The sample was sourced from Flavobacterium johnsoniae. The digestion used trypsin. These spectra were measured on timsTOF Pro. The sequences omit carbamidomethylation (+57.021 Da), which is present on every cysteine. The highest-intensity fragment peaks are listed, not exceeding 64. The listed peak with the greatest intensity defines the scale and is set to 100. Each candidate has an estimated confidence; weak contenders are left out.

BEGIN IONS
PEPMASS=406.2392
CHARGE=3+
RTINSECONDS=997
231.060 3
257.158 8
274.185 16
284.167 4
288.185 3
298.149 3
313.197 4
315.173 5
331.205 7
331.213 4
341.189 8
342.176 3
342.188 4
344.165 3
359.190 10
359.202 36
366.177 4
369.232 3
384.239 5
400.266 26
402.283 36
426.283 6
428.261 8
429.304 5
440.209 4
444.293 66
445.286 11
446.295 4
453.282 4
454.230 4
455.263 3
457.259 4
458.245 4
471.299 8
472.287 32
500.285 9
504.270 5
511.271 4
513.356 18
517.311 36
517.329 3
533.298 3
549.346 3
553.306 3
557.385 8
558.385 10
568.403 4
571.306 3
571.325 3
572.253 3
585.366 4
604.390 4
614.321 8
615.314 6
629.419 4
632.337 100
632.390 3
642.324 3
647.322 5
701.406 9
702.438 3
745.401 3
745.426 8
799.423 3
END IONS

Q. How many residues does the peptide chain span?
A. The peptide is 10 residues long.

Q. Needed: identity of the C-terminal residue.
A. Arginine, R.

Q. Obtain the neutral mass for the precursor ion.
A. Applying (m/z − 1.00728) × 3 yields 1215.696 Da.

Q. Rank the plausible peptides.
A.
- RTTLIDDKVR 99%

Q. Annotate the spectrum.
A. y5 632.337, a4 444.293, y4 517.311, y3 402.283, b3 359.202, b4 472.287, y2 274.185, y4-NH3 500.285, b3-H2O 341.189, y2-NH3 257.158, y6 745.426, y5-H2O 614.321, a3 331.205, y5-NH3 615.314, b6-NH3++ 342.188, b5 585.366, DD internal 231.060, b3-NH3 342.176, b4-NH3 455.263

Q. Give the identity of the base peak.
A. m/z 632.337 is assigned as y5, that is, the last 5 residues (DDKVR), charge 1+.

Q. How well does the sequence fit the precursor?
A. The deviation from the calculated m/z of 406.2385 is +1.8 ppm.

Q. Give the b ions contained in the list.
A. b3, b4 and b5.

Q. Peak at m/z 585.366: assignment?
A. mz=585.366; ion=b5; description=the first 5 residues (RTTLI), charge 1+